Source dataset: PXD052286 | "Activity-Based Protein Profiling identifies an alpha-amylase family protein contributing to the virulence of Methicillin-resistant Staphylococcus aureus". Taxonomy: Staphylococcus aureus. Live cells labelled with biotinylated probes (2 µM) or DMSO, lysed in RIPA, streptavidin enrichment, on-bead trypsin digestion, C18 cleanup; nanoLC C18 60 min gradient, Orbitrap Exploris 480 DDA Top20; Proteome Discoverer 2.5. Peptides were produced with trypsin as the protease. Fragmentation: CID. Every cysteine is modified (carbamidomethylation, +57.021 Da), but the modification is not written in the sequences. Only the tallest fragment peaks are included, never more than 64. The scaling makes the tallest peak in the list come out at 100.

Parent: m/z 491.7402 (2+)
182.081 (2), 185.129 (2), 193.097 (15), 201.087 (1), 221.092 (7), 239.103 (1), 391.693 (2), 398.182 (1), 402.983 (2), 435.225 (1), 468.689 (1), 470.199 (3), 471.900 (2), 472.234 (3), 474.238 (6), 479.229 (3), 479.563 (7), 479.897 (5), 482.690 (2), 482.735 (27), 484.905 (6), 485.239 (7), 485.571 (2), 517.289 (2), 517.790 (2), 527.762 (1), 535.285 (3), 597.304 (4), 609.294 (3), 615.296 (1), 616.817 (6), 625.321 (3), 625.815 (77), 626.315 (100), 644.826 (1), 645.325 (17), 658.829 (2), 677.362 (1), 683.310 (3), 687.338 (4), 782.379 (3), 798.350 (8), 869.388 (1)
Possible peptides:
1) IATEEEYK | probable, 90%
Modifications: none
Formula: C43H67N9O17
Matched intensity: 11%
Bonds covered: 2 of 7
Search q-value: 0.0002
Residues the ladder does not order: T3-K8
Ion assignments: b2 at 185.129, prec-H2O++ at 482.735, y6 at 798.350, y7 at 869.388